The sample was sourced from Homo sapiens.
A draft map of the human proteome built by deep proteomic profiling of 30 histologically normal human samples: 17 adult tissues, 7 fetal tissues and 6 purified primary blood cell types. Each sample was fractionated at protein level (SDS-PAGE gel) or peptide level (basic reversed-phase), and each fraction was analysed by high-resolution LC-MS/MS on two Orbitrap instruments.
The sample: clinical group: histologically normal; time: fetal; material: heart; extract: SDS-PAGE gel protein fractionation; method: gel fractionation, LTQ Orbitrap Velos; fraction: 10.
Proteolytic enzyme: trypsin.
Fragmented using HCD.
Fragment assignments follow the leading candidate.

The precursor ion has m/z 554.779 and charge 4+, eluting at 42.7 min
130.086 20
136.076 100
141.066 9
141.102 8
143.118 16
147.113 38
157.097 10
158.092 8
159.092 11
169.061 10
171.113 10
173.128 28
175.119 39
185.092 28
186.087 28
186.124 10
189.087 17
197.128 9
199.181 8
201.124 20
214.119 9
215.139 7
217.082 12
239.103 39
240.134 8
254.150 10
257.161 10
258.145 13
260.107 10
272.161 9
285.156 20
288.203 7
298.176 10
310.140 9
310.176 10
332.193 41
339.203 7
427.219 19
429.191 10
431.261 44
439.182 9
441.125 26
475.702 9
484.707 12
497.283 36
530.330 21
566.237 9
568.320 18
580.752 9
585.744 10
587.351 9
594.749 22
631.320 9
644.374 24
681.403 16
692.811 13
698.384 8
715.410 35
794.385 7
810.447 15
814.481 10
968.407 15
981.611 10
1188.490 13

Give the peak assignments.
m/z 147.113: y1 +K
m/z 332.193: y3 +GQ
m/z 431.261: y4 +V
m/z 530.330: y5 +V
m/z 644.374: y6 +N
m/z 715.410: y7 +A
m/z 814.481: y8 +V
m/z 968.407: b9
m/z 484.707: b9++
m/z 566.237: b10++ +Y
m/z 1188.490: b11 +G
m/z 594.749: b11++
m/z 130.086: y1-NH3
m/z 257.161: y2-H2O
m/z 258.145: y2-NH3
m/z 698.384: y7-NH3
m/z 475.702: b9-H2O++
m/z 585.744: b11-H2O++
m/z 692.811: b13-H2O++
m/z 143.118: GI-CO internal
m/z 157.097: VG internal
m/z 158.092: GQ-CO internal
m/z 171.113: GI internal
m/z 173.128: TV-CO internal
m/z 186.087: GQ internal
m/z 186.124: NV-CO internal
m/z 197.128: IT-H2O internal
m/z 201.124: TV internal
m/z 214.119: NV internal
m/z 215.139: IT internal
m/z 254.150: GIT-H2O internal
m/z 272.161: GIT internal
m/z 285.156: VAN internal
m/z 136.076: imm(Y)

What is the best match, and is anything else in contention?
1. ETHKDDGGQYGITVANVVGQK, 0.99

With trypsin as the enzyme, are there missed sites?
Missed sites: 1, after K4.

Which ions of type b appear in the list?
b9, b10 and b11.

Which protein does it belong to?
Titin (TTN, Q8WZ42), residues 24218 to 24238.

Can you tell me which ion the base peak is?
m/z 136.076 is assigned as imm(Y), that is, the immonium ion of tyrosine.